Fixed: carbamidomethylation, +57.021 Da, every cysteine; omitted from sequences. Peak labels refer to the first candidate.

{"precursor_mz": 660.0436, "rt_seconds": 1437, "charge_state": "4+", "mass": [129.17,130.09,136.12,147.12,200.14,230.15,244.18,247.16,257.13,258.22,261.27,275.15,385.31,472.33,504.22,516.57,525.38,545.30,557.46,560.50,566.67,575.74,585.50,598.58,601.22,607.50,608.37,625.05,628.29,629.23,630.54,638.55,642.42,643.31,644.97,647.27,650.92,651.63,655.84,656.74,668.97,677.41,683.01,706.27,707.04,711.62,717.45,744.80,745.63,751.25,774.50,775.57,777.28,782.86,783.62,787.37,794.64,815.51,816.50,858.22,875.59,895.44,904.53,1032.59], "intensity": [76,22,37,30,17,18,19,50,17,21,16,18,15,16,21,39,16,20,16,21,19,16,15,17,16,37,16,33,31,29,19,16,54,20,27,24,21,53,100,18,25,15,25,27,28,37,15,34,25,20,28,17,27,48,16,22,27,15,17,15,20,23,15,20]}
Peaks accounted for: 147.12: y(1), 261.27: y(2), 895.44: y(7), 1032.59: y(8), 782.86: y(20)(3+), 706.27: b(6), 129.17: y(1)-H2O, 275.15: b(2)-NH3, 504.22: b(4)-NH3, 644.97: y(10)(2+) or y(16)(3+), 744.80: y(12)(2+) or y(19)(3+), 655.84: p-H2O(4+), 136.12: imm Y
Proposed sequence: QYNDANTRADEAQQHYDEINNK (confidence 90%)
Monoisotopic mass: 2636.1487 Da
Precursor mass error: -1.3 ppm
Share of listed intensity explained: 29%
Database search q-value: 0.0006
From protein: Tropomyosin (A0A913Y901)
Protein positions: 105-126
Measured neutral mass: 2636.145 Da

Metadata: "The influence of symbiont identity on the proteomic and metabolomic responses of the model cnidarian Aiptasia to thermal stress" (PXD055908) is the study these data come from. Sample origin: Exaiptasia diaphana. Experimental condition: material: host tissue fraction (symbionts removed). Digestion enzyme: trypsin. Note that the data were acquired on Orbitrap Fusion Lumos with HCD fragmentation. Fragment m/z values are accurate only to about 0.5.